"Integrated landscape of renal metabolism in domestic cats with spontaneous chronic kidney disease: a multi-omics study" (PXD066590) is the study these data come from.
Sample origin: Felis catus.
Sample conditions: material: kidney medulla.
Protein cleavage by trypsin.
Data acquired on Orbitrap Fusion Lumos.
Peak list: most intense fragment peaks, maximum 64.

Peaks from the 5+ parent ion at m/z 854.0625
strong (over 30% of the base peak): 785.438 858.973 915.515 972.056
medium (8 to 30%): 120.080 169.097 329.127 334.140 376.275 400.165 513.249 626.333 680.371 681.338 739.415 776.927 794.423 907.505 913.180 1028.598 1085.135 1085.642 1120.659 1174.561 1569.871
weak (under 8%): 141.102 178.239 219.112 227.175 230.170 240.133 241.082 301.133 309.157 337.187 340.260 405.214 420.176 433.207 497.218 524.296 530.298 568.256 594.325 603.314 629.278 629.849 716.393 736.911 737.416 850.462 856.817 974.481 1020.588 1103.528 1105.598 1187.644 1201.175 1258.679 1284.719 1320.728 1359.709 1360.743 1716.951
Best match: FADVLGLEEEALGSVPAPAC(cam)ALLLLFPLTAQHENFRK(tmt) [99%]
Modified residues: carbamidomethylation on C20 and a TMT 6/10/11-plex tag on K37
Molecular formula: C193[13C]4H310N47[15N]O55S
Matched intensity: 84%
Backbone bonds with an ion: 22 of 36
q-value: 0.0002
From protein: Ubiquitin carboxyl-terminal hydrolase (UCHL1, A0ABI7ZPN9)
Protein positions: 152-188
Observed mass: 4265.276 Da
Stretches of unproven order: F1-A2, L5-G6, L12-A17, P18-C20, H32-R36
Ions assigned:
m/z 785.438: y11++
m/z 858.973: y12++
m/z 915.515: y13++
m/z 972.056: y14++
m/z 1028.598: y15++
m/z 513.249: int. PAC(cam)AL
m/z 120.080: F immonium
m/z 626.333: int. PAC(cam)ALL
m/z 334.140: b3
m/z 1085.642: y16++ isotope
m/z 1569.871: y11
m/z 400.165: int. APAC(cam)
m/z 680.371: y9++
m/z 329.127: int. PAC(cam)
m/z 1174.561: b11
m/z 1085.135: y16++
m/z 1120.659: y17++
m/z 776.927: y11-NH3++
m/z 169.097: int. PA
m/z 376.275: y1
m/z 405.214: a4
m/z 568.256: int. PAPAC(cam)A
m/z 1103.528: b10
m/z 850.462: parent-H2O^5
m/z 230.170: whole tag
m/z 629.849: y8++
m/z 1258.679: y8
m/z 240.133: int. APA
m/z 737.416: y10++ isotope
m/z 337.187: int. PAPA
m/z 497.218: int. PAPAC(cam)
m/z 736.911: y10++
m/z 856.817: y20+++
m/z 340.260: int. LLL
m/z 227.175: int. LL
m/z 974.481: b9
m/z 1187.644: y7
m/z 716.393: b7
m/z 594.325: y7++
m/z 141.102: int. PA-CO
m/z 603.314: b6
m/z 219.112: b2
m/z 433.207: b4
m/z 1284.719: y20++
m/z 1716.951: y12
m/z 530.298: y6++